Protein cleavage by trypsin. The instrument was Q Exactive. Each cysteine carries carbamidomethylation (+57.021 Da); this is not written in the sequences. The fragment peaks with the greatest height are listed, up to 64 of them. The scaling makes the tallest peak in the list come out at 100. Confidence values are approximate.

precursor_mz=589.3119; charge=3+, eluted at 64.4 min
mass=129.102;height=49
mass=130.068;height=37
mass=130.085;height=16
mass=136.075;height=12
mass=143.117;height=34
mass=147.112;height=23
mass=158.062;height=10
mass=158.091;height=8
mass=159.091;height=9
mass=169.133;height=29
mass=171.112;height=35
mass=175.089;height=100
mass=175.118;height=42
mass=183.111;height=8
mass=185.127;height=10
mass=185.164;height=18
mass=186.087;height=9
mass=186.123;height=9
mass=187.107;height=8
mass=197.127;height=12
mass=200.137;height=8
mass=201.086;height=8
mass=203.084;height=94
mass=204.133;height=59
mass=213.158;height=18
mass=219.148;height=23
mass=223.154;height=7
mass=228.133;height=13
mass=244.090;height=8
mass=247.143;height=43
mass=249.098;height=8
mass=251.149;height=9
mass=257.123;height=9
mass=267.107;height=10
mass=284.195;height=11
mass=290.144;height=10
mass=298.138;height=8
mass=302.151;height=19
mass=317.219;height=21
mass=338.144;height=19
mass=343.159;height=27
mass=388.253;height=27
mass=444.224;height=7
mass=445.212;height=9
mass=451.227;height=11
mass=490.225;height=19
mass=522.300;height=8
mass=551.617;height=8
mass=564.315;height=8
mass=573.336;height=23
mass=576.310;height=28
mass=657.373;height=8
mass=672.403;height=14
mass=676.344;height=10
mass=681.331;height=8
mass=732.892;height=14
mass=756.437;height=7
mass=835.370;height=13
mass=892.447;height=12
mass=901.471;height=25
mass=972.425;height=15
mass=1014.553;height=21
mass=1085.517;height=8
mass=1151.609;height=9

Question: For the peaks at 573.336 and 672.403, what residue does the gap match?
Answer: Measured gap 99.067 versus residue mass 99.068: a match to valine (V).

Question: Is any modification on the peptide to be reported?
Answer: No, nothing to report.

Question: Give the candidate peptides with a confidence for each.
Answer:
- MAVLAEHLNDVGQALGK [99%]

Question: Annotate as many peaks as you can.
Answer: 147.11 y(1), 204.13 y(2), 317.22 y(3), 388.25 y(4), 573.34 y(6), 672.40 y(7), 901.47 y(9), 1014.55 y(10), 1151.61 y(11), 576.31 y(11)^2, 676.34 y(13)^2, 732.89 y(14)^2, 203.08 b(2), 302.15 b(3), 129.10 y(1)-H2O, 130.09 y(1)-NH3, 186.12 y(2)-H2O, 187.11 y(2)-NH3, 681.33 b(13)-NH3^2, 175.09 a(2), 143.12 int(AV-CO), 158.09 int(GQ-CO), 171.11 int(AV), 185.13 int(LA), 185.16 int(VL-CO), 186.09 int(GQ), 200.14 int(LN-CO), 201.09 int(AE), 213.16 int(VL), 223.15 int(HL-CO), 228.13 int(LN), 249.10 int(EH-H2O), 251.15 int(HL), 257.12 int(GQA), 267.11 int(EH), 284.20 int(AVL), 338.14 int(AEH), 343.16 int(LND), 451.23 int(LAEH)